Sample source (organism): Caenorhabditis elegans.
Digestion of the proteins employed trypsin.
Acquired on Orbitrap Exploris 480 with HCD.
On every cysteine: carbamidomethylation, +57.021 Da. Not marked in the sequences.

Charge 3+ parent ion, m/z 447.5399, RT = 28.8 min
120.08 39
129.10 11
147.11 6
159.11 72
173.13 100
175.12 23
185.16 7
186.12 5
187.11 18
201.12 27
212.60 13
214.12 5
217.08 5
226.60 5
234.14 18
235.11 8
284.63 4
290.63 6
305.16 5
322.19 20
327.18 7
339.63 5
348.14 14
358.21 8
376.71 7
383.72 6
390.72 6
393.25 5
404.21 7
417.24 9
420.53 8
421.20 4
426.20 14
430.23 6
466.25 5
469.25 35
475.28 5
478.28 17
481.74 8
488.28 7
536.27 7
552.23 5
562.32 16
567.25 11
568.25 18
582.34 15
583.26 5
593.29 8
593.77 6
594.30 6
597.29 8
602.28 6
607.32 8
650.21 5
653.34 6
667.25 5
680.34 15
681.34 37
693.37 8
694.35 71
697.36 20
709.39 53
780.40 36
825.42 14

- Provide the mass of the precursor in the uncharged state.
  Mass (neutral) 1339.598 Da, computed as (m/z − 1.00728) × 3.

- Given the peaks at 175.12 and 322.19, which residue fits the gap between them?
  Observed difference: 147.07. Matching residue: phenylalanine (F). Residue mass: 147.07.

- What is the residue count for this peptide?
  11 residues long.

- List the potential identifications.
  M(ox)GSSHQDIFFR
ID confidence: confident, 99%

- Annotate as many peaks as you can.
  120.08 -> Imm-F; 175.12 -> y1; 305.16 -> y2-NH3; 322.19 -> y2; 404.21 -> y6-H2O++; 426.20 -> precursor-CH4SO+++; 469.25 -> y3; 481.74 -> y7++; 582.34 -> y4; 597.29 -> y10++; 680.34 -> y5-NH3; 697.36 -> y5; 825.42 -> y6

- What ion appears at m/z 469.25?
  m/z 469.25, ion y3, the last 3 residues (FFR), charge 1+.